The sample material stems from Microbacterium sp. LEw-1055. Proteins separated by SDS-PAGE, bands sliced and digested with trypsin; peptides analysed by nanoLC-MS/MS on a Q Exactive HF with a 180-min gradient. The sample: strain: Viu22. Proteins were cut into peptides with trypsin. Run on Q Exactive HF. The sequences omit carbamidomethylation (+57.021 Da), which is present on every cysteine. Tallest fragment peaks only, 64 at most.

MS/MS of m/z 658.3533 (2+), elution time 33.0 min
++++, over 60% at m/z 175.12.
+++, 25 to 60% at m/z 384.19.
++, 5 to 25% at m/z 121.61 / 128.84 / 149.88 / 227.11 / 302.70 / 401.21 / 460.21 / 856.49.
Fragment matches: 175.12 y1 +R | 401.21 y3 +PE | 856.49 y7 | 460.21 b4 | 384.19 y3-NH3 | 227.11 b2-NH3
Peptide candidates: {"SRTDLQTLPER": "90%"}
Modifications: none
Molecular formula: C54H94N18O20
Theoretical neutral mass: 1314.6892 Da
Precursor mass error: +2.2 ppm
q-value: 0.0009
Measured neutral mass: 1314.692 Da
Stretches of unproven order: S1-D4, L5-L8, P9-E10